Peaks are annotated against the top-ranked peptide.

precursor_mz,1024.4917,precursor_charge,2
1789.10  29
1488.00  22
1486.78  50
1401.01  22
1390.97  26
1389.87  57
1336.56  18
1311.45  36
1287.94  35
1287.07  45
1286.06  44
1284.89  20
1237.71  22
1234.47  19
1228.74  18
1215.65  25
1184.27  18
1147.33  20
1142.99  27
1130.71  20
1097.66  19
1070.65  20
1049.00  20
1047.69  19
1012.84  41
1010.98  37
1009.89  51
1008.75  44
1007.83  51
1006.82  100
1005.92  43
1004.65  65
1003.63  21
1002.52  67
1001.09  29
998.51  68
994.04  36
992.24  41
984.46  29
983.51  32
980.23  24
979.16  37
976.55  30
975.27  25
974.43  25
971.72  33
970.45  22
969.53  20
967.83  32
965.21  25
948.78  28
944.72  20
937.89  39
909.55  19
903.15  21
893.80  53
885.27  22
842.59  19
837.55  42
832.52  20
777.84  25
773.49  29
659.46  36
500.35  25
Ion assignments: y6 659.46; y7 +N 773.49; y11 1228.74; y14 +SNG 1486.78; y16^2 +LW 893.80; b12 1389.87; b12 M+1 1390.97
Proposed sequence: YVLWSNGPQTENPSVDNK
Estimated probability: 90%
Competing matches: none
Elemental formula: C90H134N24O31; Share of listed intensity explained: 13%; Species: Selaginella moellendorffii; Measured neutral mass: 2046.969 Da; Residues whose order the peaks leave open: Y1-V2, L3-W4, S5-G7, P8-E11, P13-K18

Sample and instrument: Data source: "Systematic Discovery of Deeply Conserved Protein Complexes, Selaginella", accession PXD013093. Species sampled: Selaginella moellendorffii. Experimental condition: run type: fraction series; material: green tissue; extract: native protein extract, size exclusion chromatography; fraction: SEC fraction 30. The peptides come from proteins digested with trypsin. Tandem mass spectra were obtained on Orbitrap Fusion Lumos. Fragment m/z values are accurate only to about 0.5.